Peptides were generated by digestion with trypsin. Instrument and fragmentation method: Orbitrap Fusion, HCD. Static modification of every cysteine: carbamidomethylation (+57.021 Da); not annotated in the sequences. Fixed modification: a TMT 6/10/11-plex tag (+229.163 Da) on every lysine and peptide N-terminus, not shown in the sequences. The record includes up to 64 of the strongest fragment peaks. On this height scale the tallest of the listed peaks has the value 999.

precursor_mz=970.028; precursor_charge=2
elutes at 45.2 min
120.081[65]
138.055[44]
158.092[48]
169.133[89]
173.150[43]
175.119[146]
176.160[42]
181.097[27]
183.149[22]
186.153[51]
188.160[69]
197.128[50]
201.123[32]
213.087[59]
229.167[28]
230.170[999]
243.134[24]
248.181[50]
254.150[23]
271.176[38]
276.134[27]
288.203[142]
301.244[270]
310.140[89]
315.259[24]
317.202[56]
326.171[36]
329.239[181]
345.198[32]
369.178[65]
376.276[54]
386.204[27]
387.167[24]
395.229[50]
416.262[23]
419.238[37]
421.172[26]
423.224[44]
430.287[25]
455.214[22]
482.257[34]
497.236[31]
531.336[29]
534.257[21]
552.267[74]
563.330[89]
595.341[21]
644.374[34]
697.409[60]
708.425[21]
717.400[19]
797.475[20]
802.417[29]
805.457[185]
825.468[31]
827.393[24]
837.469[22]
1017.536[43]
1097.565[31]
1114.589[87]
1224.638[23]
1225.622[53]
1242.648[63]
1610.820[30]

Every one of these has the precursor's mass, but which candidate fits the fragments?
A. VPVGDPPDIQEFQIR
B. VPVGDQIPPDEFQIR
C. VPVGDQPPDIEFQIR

The peptide is VPVGDQPPDIEFQIR (C). In terms of matched b and y ions, the counts are 8 for A, 10 for B and 12 for C.

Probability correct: 99%
Fragment annotation: 120.081 immonium F | 158.092 y1-NH3 | 175.119 y1 | 230.170 tag ion | 254.150 internal PVG | 271.176 y2-NH3 | 288.203 y2 | 301.244 a1 | 310.140 internal PPD | 326.171 internal PDI | 329.239 b1 | 369.178 internal PVGD | 416.262 y3 | 423.224 internal PPDI | 455.214 internal PDIE | 497.236 internal PVGDQ | 552.267 internal PPDIE | 563.330 y4 | 697.409 b5 | 797.475 a6 | 805.457 y6 | 825.468 b6 | 1017.536 y8 | 1097.565 y9-NH3 | 1114.589 y9 | 1224.638 y10-H2O | 1225.622 y10-NH3 | 1242.648 y10 | 1610.820 y14